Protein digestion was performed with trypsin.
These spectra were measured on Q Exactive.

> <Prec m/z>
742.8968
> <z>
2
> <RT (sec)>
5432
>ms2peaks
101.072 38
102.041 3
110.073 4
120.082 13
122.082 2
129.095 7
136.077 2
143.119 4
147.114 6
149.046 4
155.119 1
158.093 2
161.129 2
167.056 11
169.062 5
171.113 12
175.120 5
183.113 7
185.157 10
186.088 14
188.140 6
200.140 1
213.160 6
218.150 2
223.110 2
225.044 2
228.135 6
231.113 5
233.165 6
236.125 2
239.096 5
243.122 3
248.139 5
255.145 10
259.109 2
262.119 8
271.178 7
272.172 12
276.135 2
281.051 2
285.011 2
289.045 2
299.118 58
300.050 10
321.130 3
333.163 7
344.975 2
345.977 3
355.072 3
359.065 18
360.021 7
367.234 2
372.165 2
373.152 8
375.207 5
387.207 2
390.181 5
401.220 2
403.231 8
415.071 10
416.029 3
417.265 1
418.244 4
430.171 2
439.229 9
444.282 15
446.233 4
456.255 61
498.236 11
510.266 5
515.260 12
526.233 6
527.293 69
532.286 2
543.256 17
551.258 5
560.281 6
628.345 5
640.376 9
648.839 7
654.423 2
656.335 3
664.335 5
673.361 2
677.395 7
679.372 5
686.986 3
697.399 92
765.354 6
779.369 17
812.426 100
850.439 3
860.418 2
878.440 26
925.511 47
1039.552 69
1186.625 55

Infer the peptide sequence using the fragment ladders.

Precursor (2+) at m/z 742.8968: neutral mass 1483.779 Da.

The y-ion series, read from the C-terminus, with a start of 19.018 (water plus a proton):
y1 175.120: +156.102 = R
y2 272.172: +97.052 = P
y4 456.255: +184.083 = a gap that fits P + S (order open)
y5 527.293: +71.038 = A
y6 640.376: +113.083 = L/I
y7 697.399: +57.023 = G
y8 812.426: +115.027 = D
y9 925.511: +113.085 = L/I
y10 1039.552: +114.041 = N
y11 1186.625: +147.073 = F
Last y ion to MH+: 298.16 = residues left unassigned

b ions read from the N-terminal end; the starting point is a proton (1.007):
b2 171.113: +170.106 = a gap that fits A + V, or G + L/I (order open)
b4 446.233: +275.120 = a gap that fits F + Q, or K + M(+15.99) (order open)
b5 560.281: +114.048 = N
b6 673.361: +113.080 = L/I

From b 171.113, y 1186.625 and the neutral mass: 128.06 = Q

Reading, N- to C-terminus: [170.106]QFNLDGLA[184.083]PR (unresolved stretches are given as masses). Mass does not tell L from I, so L stands for either.

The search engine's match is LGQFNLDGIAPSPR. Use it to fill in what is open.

170.106: LG, 170.106 by calculation
184.083: PS, 184.085 by calculation
The peptide's calculated mass is 1483.778 Da.

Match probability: 0.99
Ion assignments:
812.426	y8
697.399	y7
527.293	y5
1039.552	y10
456.255	y4
1186.625	y11
925.511	y9
101.072	immonium Q
543.256	b5-NH3
186.088	int GQ
120.082	immonium F
171.113	b2
272.172	y2
255.145	y2-NH3
640.376	y6
439.229	y4-NH3
262.119	int FN
648.839	y12-H2O++
271.178	a3
228.135	int NL
560.281	b5
510.266	y5-NH3
175.120	y1
248.139	int QF-CO
418.244	a4
446.233	b4
143.119	a2
656.335	b6-NH3
276.135	int QF
673.361	b6
532.286	a5
158.093	y1-NH3
200.140	int NL-CO